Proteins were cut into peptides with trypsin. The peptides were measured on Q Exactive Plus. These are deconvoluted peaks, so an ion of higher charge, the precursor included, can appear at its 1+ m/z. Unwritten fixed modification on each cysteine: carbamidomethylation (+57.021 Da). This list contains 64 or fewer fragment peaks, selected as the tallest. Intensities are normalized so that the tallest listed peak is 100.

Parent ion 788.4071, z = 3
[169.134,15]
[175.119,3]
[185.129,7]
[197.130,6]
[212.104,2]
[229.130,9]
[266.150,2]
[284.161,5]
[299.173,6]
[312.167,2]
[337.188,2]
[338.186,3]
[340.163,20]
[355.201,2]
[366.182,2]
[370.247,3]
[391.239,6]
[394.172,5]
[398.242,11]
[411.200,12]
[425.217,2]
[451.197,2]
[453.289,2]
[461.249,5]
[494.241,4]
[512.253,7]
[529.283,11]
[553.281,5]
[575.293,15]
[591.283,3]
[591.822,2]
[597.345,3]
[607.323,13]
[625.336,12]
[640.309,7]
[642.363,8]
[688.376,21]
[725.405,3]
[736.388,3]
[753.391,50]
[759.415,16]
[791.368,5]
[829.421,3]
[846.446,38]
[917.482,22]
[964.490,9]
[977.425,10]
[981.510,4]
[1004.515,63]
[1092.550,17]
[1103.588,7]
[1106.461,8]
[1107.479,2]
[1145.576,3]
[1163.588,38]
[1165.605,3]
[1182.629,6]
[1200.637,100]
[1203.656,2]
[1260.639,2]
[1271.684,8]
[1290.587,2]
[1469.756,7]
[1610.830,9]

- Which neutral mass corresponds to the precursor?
  Mass (neutral) 2362.199 Da, computed as (m/z − 1.00728) × 3.

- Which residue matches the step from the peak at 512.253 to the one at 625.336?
  A gap of 113.083 fits leucine or isoleucine (L/I), residue mass 113.084.

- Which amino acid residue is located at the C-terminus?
  The residue is arginine (R).

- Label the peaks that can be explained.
  169.134: internal PV-CO; 175.119: y(1); 185.129: internal AL; 197.130: internal PV; 212.104: internal PGG; 266.150: internal PVS-H2O; 284.161: internal PVS; 299.173: internal ALN; 338.186: b(3); 340.163: internal QPGG; 355.201: internal APVS; 411.200: internal PGGQA; 425.217: b(4); 461.249: y(4); 494.241: b(5)-H2O; 512.253: b(5); 575.293: y(5); 591.822: y(12)-H2O++; 607.323: b(6)-H2O; 625.336: b(6); 688.376: y(6); 753.391: b(7); 759.415: y(7); 829.421: y(8)-NH3; 846.446: y(8); 917.482: y(9); 964.490: b(10); 1004.515: y(10); 1092.550: b(11); 1103.588: y(11); 1145.576: b(12)-H2O; 1163.588: b(12); 1182.629: y(12)-H2O; 1200.637: y(12); 1260.639: b(13); 1271.684: y(13); 1610.830: y(17)

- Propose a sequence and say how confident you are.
  1) ISHSSIQPGGQAPVSASALNANTR (99%)